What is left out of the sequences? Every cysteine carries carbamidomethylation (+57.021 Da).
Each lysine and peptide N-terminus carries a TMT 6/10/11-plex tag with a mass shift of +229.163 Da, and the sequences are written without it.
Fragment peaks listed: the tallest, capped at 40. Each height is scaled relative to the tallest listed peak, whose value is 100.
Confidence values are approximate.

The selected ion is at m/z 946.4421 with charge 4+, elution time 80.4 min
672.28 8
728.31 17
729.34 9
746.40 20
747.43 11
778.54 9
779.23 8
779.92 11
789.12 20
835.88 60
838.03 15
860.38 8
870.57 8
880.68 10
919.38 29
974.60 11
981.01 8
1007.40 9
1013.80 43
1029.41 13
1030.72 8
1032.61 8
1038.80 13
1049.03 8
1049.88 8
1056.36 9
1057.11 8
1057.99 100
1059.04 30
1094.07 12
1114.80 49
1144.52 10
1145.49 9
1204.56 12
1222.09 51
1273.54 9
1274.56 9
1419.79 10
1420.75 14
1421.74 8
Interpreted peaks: {"y6": 728.31, "y9": 1029.41, "y10": 1144.52, "y12": 1419.79, "y14^2": 835.88, "y19^2": 1114.80, "b4": 746.40, "b5": 860.38, "b13^2": 870.57, "y6 isotope": 729.34, "b4 isotope": 747.43}
Leading candidate: CLQDNGQCHPDANCVDLHFQDTTVGVFHLR (prob. 0.90)
Calculated mass: 3781.7351 Da
Precursor error: +1.1 ppm
Matched intensity: 30%
Bond coverage: 9 of 29
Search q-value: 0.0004

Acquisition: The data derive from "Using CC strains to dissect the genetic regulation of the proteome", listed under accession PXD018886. The sample is from Mus musculus. Experimental condition: material: liver; strain: Collaborative Cross inbred strains (mixed); mixed: 10 Collaborative Cross mice of both sexes plus pooled reference channel. The protease used was trypsin. MS instrument: Orbitrap Fusion Lumos | fragmentation: CID. Fragments were measured at unit resolution, so match them within 0.5 m/z.